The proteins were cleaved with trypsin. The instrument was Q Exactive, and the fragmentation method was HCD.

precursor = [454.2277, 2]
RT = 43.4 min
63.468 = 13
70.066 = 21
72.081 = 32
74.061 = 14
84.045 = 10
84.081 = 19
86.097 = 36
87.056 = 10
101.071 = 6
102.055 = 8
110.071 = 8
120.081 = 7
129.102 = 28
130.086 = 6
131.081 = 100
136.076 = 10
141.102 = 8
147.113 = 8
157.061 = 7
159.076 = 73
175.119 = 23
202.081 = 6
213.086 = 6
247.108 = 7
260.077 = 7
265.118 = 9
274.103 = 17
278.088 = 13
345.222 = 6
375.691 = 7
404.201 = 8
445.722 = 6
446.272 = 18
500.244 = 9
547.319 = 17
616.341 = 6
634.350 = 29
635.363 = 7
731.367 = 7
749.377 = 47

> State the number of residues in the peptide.
Residues: 9.

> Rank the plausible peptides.
1) SADSTTAVR 0.99

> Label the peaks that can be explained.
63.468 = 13 ?
70.066 = 21 ?
72.081 = 32 immonium V
74.061 = 14 immonium T
84.045 = 10 ?
84.081 = 19 ?
86.097 = 36 ?
87.056 = 10 ?
101.071 = 6 ?
102.055 = 8 ?
110.071 = 8 ?
120.081 = 7 ?
129.102 = 28 ?
130.086 = 6 ?
131.081 = 100 a2+
136.076 = 10 ?
141.102 = 8 ?
147.113 = 8 ?
157.061 = 7 ?
159.076 = 73 b2+
175.119 = 23 y1+
202.081 = 6 ?
213.086 = 6 ?
247.108 = 7 ?
260.077 = 7 ?
265.118 = 9 ?
274.103 = 17 b3+
278.088 = 13 ?
345.222 = 6 y3+
375.691 = 7 ?
404.201 = 8 ?
445.722 = 6 ?
446.272 = 18 y4+
500.244 = 9 ?
547.319 = 17 y5+
616.341 = 6 y6-H2O+
634.350 = 29 y6+
635.363 = 7 ?
731.367 = 7 y7-H2O+
749.377 = 47 y7+

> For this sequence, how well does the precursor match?
Error in ppm: +0.2 (calculated m/z 454.2276).

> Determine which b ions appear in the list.
b2 and b3.

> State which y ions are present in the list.
y1, y3, y4, y5, y6 and y7.

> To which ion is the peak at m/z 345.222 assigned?
m/z 345.222 is due to y3+, that is, the last 3 residues (AVR), charge 1+.